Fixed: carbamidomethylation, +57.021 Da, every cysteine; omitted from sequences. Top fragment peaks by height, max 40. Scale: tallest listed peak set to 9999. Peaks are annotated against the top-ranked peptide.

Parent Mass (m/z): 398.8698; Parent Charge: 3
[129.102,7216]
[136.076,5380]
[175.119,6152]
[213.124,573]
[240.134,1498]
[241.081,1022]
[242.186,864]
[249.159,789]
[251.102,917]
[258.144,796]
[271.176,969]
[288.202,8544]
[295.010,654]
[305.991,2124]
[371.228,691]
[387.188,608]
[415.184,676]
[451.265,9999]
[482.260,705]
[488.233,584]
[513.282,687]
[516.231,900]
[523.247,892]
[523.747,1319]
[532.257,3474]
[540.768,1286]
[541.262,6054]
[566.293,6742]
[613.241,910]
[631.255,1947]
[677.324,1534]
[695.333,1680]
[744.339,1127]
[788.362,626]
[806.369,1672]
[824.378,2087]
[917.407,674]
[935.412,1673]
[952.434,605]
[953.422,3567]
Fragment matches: y_1 = 175.119; y_2 = 288.202; y_3 = 451.265; y_4 = 566.293; y_5 = 695.333; y_6 = 824.378; y_7 = 953.422; y_8++ = 541.262; b_2 = 242.186; b_3 = 371.228; b_6 = 744.339; y_2-NH3 = 271.176; y_5-H2O = 677.324; y_6-H2O = 806.369; y_7-H2O = 935.412; y_8-H2O++ = 532.257; b_4-H2O = 482.260; KE-H2O internal = 240.134; KE internal = 258.144; KEQ(deam) internal = 387.188; KEQ(deam)E internal = 516.231; Y immonium = 136.076
Peptide candidates:
1. IKEQ(deam)EDYIR - 0.99
Monoisotopic mass: 1193.5928 Da | Observed mass: 1193.588 Da | Residues the ladder does not order: none

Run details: Taxon: Homo sapiens. Proteins were digested with trypsin. Fragmentation: HCD.